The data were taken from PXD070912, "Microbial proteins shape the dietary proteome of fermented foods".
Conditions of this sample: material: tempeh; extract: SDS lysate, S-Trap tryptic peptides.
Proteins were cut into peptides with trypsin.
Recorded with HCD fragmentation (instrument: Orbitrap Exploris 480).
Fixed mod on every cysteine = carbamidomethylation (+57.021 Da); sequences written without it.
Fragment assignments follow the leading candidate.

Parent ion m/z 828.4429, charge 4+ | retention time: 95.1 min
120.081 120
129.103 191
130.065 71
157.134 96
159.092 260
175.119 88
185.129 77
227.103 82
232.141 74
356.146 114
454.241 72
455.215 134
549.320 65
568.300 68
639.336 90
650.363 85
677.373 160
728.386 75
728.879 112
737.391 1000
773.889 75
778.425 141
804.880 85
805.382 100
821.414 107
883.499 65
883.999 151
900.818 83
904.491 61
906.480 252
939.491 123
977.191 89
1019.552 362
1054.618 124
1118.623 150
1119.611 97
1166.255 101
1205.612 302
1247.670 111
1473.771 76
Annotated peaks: 120.081 is immonium F; 175.119 is y1; 232.141 is y2; 677.373 is y6; 883.499 is b16 2+
Suggested sequence: IKGTVVLMPKNELEVNPDGSAVDNLNAFLGR (prob. 0.60) / something unlisted (prob. 0.40)
Precursor neutral mass: 3309.742 Da